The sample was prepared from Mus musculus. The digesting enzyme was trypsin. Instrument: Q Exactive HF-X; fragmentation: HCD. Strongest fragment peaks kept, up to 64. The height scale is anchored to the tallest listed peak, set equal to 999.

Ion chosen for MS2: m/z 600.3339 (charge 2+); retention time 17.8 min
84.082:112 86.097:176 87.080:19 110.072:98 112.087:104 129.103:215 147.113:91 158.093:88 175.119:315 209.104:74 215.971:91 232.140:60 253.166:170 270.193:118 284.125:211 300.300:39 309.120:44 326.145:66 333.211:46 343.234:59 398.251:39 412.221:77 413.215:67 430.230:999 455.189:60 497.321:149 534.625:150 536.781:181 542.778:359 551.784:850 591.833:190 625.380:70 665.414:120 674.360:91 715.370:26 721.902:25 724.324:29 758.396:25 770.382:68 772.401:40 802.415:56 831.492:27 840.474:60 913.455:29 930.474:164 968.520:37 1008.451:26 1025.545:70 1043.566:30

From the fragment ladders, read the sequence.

For precursor m/z 600.3339 and charge 2+: neutral mass 1198.653 Da.

y series, C-terminal end first, starting from the mass of water plus a proton (19.018):
y1 175.119: +156.101 = R
y2 232.140: +57.021 = G
y(n) 674.360: +442.220 = residues not identified by this step
y(n) 802.415: +128.055 = Q
y(n) 930.474: +128.059 = Q
End of the y ladder to MH+: 269.19 = a gap that could be L/I + R

b series (read from the N-terminus; start 1.007, a proton):
b2 270.193: +269.186 = a gap that could be L/I + R
b3 398.251: +128.058 = Q
b5 625.380: +227.129 = a gap that could be A + R, or L/I + N, or Q + V
b7 840.474: +215.094 = a gap that could be N + T, or Q + S
b8 968.520: +128.046 = Q
b9 1025.545: +57.025 = G
Step from the last b ion to MH+ less water: 156.10 = R

From b 625.380, y 674.360 and the neutral mass: 99.07 = V

Reading, N- to C-terminus: [269.186 Da]QQV[215.094 Da]QGR (unresolved stretches are given as masses).

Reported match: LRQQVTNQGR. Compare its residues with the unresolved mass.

The gap of 269.186 is LR, calculated 269.185.
The gap of 215.094 is TN, calculated 215.091.
Its calculated mass is 1198.653 Da, and the precursor gives 1198.653.

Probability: 99%
Peaks accounted for:
86.097	Imm-L/I
112.087	Imm-R-NH3
158.093	y1-NH3
175.119	y1
232.140	y2
253.166	b2-NH3
270.193	b2
398.251	b3
412.221	b7-NH3++
625.380	b5
674.360	y6
802.415	y7
840.474	b7
913.455	y8-NH3
930.474	y8
968.520	b8
1025.545	b9